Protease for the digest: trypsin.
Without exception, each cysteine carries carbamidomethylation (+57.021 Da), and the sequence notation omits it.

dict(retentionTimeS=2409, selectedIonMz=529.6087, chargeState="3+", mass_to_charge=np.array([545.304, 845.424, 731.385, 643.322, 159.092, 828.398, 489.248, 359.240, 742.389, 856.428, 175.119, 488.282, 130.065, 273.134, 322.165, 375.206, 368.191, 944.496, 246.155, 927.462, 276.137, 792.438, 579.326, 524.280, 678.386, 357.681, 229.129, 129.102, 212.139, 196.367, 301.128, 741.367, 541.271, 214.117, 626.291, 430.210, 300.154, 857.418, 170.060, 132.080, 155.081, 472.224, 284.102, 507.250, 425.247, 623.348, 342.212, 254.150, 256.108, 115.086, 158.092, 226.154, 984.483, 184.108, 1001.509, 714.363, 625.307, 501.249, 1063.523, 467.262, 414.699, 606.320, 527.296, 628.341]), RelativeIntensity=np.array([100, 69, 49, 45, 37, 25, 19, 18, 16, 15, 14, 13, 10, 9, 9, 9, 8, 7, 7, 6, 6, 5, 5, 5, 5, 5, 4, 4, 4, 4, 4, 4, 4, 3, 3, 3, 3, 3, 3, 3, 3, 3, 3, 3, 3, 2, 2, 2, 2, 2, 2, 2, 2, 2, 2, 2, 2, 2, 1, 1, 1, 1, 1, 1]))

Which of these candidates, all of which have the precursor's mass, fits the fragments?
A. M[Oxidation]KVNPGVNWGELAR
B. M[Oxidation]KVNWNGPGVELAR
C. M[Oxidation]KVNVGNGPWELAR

A (M[Oxidation]KVNPGVNWGELAR).

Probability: 0.98
Fragment annotation:
155.08 int. PG
158.09 y1-NH3+
159.09 imm(W)
175.12 y1+
212.14 b2-CH4SO+
214.12 int. VN
229.13 y2-NH3+
246.16 y2+
254.15 int. PGV
273.13 int. NW-CO
276.14 b2+
300.15 int. GEL
301.13 int. NW
322.17 b6++
342.21 y3-NH3+
357.68 y6-NH3++
359.24 y3+
368.19 int. VNPG
375.21 b3+
414.70 y7-NH3++
425.25 b4-CH4SO+
472.22 b4-NH3+
488.28 y4+
489.25 b4+
527.30 y5-H2O+
541.27 b10-H2O++
545.30 y5+
579.33 b6-CH4SO+
625.31 b6-H2O+
626.29 b6-NH3+
643.32 b6+
731.39 y6+
742.39 b7+
792.44 b8-CH4SO+
828.40 y7-NH3+
845.42 y7+
856.43 b8+
927.46 y8-NH3+
944.50 y8+
984.48 y9-NH3+
1001.51 y9+